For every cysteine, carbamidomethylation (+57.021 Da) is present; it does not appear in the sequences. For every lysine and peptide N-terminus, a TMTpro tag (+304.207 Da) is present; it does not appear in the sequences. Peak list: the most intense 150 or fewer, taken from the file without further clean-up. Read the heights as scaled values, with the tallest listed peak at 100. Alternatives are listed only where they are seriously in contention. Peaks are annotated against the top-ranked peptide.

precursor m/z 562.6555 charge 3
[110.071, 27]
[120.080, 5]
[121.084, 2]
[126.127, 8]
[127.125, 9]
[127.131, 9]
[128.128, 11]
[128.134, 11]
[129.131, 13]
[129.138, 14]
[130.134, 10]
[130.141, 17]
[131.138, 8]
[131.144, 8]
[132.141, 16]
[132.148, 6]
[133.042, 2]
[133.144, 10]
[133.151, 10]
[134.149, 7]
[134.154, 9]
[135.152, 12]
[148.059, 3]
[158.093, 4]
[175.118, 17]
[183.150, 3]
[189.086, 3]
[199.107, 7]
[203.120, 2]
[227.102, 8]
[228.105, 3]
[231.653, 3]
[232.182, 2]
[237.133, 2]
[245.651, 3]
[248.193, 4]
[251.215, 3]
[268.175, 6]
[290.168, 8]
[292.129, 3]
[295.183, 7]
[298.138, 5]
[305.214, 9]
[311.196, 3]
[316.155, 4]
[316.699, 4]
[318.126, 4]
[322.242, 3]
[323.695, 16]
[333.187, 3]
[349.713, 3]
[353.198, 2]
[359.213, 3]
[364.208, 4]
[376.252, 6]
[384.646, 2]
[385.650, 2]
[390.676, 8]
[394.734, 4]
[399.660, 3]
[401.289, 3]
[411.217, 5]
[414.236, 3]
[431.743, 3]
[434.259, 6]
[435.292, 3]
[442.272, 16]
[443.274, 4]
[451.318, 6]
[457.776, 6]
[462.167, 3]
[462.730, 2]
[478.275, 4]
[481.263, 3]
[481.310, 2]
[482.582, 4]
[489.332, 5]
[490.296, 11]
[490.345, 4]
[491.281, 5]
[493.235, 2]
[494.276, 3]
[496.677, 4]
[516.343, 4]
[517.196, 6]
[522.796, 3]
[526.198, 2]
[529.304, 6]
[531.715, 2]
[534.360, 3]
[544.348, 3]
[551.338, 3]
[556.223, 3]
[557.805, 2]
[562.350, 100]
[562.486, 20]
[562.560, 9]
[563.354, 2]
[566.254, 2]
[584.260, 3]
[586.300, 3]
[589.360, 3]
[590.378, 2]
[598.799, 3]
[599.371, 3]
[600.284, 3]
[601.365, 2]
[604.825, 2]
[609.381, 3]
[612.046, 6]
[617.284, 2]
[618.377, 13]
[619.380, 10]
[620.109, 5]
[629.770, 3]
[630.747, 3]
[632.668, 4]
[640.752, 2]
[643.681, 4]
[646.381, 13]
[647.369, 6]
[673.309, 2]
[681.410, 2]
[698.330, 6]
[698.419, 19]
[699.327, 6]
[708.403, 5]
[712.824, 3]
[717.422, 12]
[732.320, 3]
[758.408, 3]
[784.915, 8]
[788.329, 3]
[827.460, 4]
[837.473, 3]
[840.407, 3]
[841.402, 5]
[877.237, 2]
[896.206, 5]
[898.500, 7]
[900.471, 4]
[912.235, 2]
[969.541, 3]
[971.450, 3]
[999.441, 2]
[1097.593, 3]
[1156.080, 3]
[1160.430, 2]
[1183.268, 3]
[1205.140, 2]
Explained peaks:
  175.118 y(1) +R
  401.289 y(3) +LI
  601.365 y(5) +AE
  698.419 y(6) +P
  349.713 y(6)++
  827.460 y(7) +E
  414.236 y(7)++
  898.500 y(8) +A
  969.541 y(9) +A
  1097.593 y(11) +GA
  490.296 b(2) +GQ
  589.360 b(3) +V
  646.381 b(4) +G
  717.422 b(5) +A
  158.093 y(1)-NH3
  298.138 internal AEP
  305.214 intact tag
  126.127 reporter
  127.125 reporter
  127.131 reporter
  128.128 reporter
  128.134 reporter
  129.131 reporter
  129.138 reporter
  130.134 reporter
  130.141 reporter
  131.138 reporter
  131.144 reporter
  132.141 reporter
  132.148 reporter
  133.144 reporter
  133.151 reporter
  134.149 reporter
  134.154 reporter
  135.152 reporter
Leading candidate: GQVGAAAEPAELIR, 99%
Modified residues: only the fixed ones
Elemental formula: C67[13C]7H125N19[15N]2O23
Error: +0.8 ppm
Intensity explained: 34%
Backbone bonds with an ion: 10 of 13
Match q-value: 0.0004
Species: Homo sapiens
Order taken from the database: G1-Q2, A10-E11

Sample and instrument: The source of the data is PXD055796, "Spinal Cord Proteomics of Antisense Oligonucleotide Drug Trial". The sample comes from Homo sapiens. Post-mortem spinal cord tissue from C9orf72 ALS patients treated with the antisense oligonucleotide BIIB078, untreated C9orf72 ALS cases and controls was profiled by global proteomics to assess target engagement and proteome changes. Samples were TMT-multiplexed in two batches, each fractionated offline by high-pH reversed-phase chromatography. Sample details: run type: fraction series; material: spinal cord tissue; extract: high-pH reversed-phase peptide fraction; fraction: 60. Enzyme used for proteolysis: trypsin. Spectra from Orbitrap Astral, fragmentation method HCD.